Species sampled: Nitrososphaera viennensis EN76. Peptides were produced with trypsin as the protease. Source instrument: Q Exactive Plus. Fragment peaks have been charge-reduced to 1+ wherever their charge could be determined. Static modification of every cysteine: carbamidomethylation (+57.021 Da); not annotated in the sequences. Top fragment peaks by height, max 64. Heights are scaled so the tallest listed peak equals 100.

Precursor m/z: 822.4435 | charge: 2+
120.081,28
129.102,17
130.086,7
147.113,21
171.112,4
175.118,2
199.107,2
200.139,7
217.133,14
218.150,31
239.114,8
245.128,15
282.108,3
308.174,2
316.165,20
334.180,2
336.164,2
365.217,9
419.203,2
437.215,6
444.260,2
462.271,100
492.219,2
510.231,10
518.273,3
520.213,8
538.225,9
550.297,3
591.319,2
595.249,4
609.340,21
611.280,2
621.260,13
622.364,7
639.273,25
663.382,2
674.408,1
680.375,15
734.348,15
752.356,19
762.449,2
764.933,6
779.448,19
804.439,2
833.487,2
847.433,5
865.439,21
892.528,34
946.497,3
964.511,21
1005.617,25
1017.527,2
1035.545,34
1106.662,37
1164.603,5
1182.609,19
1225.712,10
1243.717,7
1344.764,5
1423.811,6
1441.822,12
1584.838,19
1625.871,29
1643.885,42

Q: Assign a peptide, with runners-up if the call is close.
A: DSPTHTIIVAFPFAK
Assignment confidence: confident, 99%
Competing matches: none

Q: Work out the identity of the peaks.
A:
y1 147.113
y2 218.150
y3 365.217
y4 462.271
y5 609.340
y6 680.375
y7 779.448
y8 892.528
y9 1005.617
y10 1106.662
y11 1243.717
y11^2 622.364
y12 1344.764
y13 1441.822
y14^2 764.933
b5 538.225
b6 639.273
b7 752.356
b8 865.439
b9 964.511
b10 1035.545
b10^2 518.273
b11 1182.609
y1-18 129.102
y1-17 130.086
y2-18 200.139
y4-18 444.260
y11-18 1225.712
y13-18 1423.811
b3-18 282.108
b5-18 520.213
b6-18 621.260
b7-18 734.348
b8-18 847.433
b9-18 946.497
b10-18 1017.527
b11-18 1164.603
a5 510.231
a6 611.280
p 1643.885
internal VA 171.112
internal PT 199.107
internal FP-28 217.133
internal TH 239.114
internal FP 245.128
internal AFP 316.165
internal PTH 336.164
internal PTHT 437.215
internal PTHTI 550.297
internal PTHTII 663.382
Imm-F 120.081

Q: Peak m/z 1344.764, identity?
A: m/z 1344.764: y12, the last 12 residues (THTIIVAFPFAK), charge 1+.